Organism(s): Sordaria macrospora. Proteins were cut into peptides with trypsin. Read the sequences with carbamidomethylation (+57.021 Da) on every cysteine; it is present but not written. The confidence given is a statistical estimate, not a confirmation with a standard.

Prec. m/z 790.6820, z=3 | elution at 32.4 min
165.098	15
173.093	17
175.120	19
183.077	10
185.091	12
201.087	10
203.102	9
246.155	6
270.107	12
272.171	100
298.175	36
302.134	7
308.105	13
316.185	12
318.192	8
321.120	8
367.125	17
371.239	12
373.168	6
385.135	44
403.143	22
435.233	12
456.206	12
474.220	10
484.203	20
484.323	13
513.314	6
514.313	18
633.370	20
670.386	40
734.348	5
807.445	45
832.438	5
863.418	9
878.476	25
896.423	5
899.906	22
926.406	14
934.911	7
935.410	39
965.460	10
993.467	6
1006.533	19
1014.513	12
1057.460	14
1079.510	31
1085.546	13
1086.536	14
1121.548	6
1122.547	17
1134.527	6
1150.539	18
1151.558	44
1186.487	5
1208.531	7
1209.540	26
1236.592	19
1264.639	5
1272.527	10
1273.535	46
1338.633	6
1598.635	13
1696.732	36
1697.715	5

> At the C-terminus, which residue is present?
It is arginine (R).

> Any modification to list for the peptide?
No, there is none to report.

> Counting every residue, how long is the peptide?
Peptide length = 22 residues.

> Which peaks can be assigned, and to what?
* 175.120 = y1
* 272.171 = y2
* 371.239 = y3
* 484.323 = y4
* 670.386 = y6
* 807.445 = y7
* 878.476 = y8
* 1006.533 = y9
* 1121.548 = y10
* 1236.592 = y11
* 1696.732 = y15
* 934.911 = y17^2
* 201.087 = b2
* 403.143 = b4
* 926.406 = y17-NH3^2
* 183.077 = b2-H2O
* 270.107 = b3-H2O
* 385.135 = b4-H2O
* 484.203 = b5-H2O
* 173.093 = a2
* 302.134 = SDV internal
* 373.168 = ASDV internal

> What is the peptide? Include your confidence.
EASDVATDDETDDQAHGELVPR [firm]

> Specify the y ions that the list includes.
y1, y2, y3, y4, y6, y7, y8, y9, y10, y11, y15 and y17.

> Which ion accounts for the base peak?
The ion at m/z 272.171 is y2, corresponding to the last 2 residues (PR), charge 1+.

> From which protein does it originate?
PX domain-containing protein (SMACR_00076, A0A8S8ZIT5), residues 70 to 91.